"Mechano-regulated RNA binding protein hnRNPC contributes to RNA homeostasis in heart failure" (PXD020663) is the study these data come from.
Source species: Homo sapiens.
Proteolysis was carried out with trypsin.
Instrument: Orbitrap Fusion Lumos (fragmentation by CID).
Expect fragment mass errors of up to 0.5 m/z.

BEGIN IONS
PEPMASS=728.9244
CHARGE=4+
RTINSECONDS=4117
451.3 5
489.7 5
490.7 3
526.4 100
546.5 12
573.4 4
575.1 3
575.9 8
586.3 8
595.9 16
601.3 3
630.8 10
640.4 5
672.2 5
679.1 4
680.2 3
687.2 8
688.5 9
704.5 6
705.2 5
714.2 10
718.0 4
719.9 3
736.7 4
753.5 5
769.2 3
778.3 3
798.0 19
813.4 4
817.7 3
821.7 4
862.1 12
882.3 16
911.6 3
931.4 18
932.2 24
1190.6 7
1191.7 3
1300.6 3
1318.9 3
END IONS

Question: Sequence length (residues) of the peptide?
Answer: Number of residues: 19.

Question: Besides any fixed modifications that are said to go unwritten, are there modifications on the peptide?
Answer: The answer is yes: a TMTpro tag on the N-terminus, a TMTpro tag on K18 and a TMTpro tag on K19.

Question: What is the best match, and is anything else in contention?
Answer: [TMTpro]-ATSTAELLVQGEEEVPAK[TMTpro]K[TMTpro] (prob. 99%)

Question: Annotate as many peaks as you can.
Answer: 526.4 = y4^2, 798.0 = y9^2, 931.4 = b15^2, 882.3 = b14^2, 595.9 = b9^2, 546.5 = b8^2 or b3-H2O, 862.1 = y10^2, 688.5 = b11^2, 575.9 = y5^2, 1190.6 = b9, 451.3 = y1, 911.6 = y11^2, 1191.7 = b9 iso1, 817.7 = b13^2

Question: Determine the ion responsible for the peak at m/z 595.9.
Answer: Peak at m/z 595.9, assigned b9^2: the first 9 residues (ATSTAELLV), charge 2+.

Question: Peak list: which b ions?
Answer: b9, b11, b13, b14 and b15.

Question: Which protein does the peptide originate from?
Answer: Titin (TTN, Q8WZ42), residues 185 to 203.

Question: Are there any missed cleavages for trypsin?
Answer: Missed cleavages: 1; C-terminal to K18.